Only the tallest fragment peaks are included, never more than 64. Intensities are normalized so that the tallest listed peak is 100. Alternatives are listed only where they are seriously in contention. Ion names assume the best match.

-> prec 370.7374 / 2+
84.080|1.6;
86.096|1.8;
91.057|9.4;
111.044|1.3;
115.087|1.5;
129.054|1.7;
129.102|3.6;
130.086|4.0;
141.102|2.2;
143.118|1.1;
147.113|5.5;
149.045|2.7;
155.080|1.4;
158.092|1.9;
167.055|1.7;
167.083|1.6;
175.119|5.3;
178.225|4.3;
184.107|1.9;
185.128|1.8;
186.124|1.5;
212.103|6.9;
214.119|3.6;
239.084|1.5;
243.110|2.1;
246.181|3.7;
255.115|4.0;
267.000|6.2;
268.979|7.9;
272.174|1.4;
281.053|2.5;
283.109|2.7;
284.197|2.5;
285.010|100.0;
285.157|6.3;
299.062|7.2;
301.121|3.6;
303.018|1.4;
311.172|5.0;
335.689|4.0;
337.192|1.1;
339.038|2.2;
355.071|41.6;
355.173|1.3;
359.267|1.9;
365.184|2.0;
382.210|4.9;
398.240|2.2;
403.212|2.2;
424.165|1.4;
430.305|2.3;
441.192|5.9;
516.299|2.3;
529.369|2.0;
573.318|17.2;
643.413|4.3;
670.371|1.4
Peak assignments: 147.113 -> y(1), 246.181 -> y(2), 359.267 -> y(3), 430.305 -> y(4), 529.369 -> y(5), 643.413 -> y(6), 212.103 -> b(2), 311.172 -> b(3), 382.210 -> b(4), 129.102 -> y(1)-H2O, 130.086 -> y(1)-NH3, 365.184 -> b(4)-NH3, 184.107 -> a(2), 84.080 -> immonium K-NH3, 86.096 -> immonium L/I
Call: PNVALVK
Assignment confidence: 90%
Lower-ranked matches: n/a
Error: +1.4 ppm; Matched intensity: 16%; Bond coverage: 6 of 6; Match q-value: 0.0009; Precursor neutral mass: 739.460 Da

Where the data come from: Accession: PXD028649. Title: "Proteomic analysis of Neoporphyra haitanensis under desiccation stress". Sampled organism(s): Pyropia haitanensis. Recorded for this sample: material: thalli; treatment: desiccation to 5% relative water content. The peptides result from digestion with trypsin. Instrument used: Orbitrap Fusion Lumos. Fragmentation used: HCD.